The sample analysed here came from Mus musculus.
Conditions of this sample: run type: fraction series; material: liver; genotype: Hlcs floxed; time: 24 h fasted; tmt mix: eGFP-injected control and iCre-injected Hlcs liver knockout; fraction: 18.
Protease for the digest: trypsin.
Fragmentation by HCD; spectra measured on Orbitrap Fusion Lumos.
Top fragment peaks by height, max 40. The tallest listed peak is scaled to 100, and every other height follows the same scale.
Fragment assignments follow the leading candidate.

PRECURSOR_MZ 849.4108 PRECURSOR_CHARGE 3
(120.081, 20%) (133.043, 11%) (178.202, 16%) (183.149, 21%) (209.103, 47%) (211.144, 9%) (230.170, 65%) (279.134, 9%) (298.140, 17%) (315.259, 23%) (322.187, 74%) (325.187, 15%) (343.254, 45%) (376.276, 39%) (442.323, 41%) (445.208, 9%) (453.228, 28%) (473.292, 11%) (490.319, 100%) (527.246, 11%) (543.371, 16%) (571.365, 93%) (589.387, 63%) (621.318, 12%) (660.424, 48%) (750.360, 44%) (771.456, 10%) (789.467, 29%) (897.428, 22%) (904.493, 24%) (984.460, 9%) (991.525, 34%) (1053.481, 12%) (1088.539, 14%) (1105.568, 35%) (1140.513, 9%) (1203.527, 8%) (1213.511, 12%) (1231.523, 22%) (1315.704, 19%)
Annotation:
120.08	Imm-F
133.04	Imm-C(cam)
183.15	internal PL-CO
209.10	b2
211.14	internal PL
230.17	tag ion
298.14	internal PAE
322.19	b3
325.19	internal PLN
376.28	y1
445.21	internal PAEF
453.23	b4
473.29	y2-NH3
490.32	y2
527.25	b10-H2O(2+)
589.39	y3
621.32	b6
660.42	y4
750.36	b7
771.46	y5-H2O
789.47	y5
897.43	b8
904.49	y6
984.46	b9
991.53	y7
1053.48	b10-H2O
1088.54	y8-NH3
1105.57	y8
1203.53	a11
1213.51	b11-H2O
1231.52	b11
1315.70	y10
Peptide call: AHIMPAEFSSC[Carbamidomethyl]PLNSDEAVNK[TMT6plex] (confidence 99%)
Elemental formula: C106[13C]4H173N28[15N]O36S2
Precursor error: -1.5 ppm
Intensity explained: 78%
Cleavages seen: 16 of 20
Precursor neutral mass: 2545.211 Da